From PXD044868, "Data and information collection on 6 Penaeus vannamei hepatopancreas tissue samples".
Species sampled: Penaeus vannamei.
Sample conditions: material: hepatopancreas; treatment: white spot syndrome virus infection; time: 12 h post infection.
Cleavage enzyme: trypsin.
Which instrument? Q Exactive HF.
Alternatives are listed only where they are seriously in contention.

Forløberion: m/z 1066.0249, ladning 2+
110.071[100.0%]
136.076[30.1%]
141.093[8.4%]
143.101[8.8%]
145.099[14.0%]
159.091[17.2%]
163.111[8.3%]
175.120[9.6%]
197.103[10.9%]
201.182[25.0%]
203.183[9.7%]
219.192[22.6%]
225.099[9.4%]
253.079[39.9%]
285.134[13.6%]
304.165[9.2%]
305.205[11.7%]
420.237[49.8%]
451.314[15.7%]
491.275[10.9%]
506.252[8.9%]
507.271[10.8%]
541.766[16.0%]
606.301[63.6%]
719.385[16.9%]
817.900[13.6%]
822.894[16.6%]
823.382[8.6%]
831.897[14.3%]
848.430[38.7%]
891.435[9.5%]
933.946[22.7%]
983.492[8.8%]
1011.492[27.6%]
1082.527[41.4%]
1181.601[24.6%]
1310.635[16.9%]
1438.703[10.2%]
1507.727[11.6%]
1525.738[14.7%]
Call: [iTRAQ8plex]-DADLEYAVEQSHFGVF (0.99)
Calculated mass: 2130.0213 Da
Intensity explained: 70%
Bonds covered: 13 of 15
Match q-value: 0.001
Source protein: Aldehyde dehydrogenase domain-containing protein (C7M84_011281, A0A423T1K3)
Protein positions: 303-318
Organism: Penaeus vannamei
Measured neutral mass: 2130.035 Da
Residues whose order the peaks leave open: F13-G14, V15-F16
Annotated peaks: {"420.237": "b1", "491.275": "b2", "606.301": "b3", "719.385": "b4", "848.430": "b5", "1011.492": "b6", "1082.527": "b7", "1181.601": "b8", "1310.635": "b9", "1438.703": "b10", "1525.738": "b11", "831.897": "b12²⁺", "933.946": "b14²⁺", "304.165": "y3-H2O", "1507.727": "b11-H2O", "822.894": "b12-H2O²⁺", "823.382": "b12-NH3²⁺", "983.492": "a6", "197.103": "int. SH-CO", "225.099": "int. SH", "285.134": "int. HF", "110.071": "immonium H", "136.076": "immonium Y"}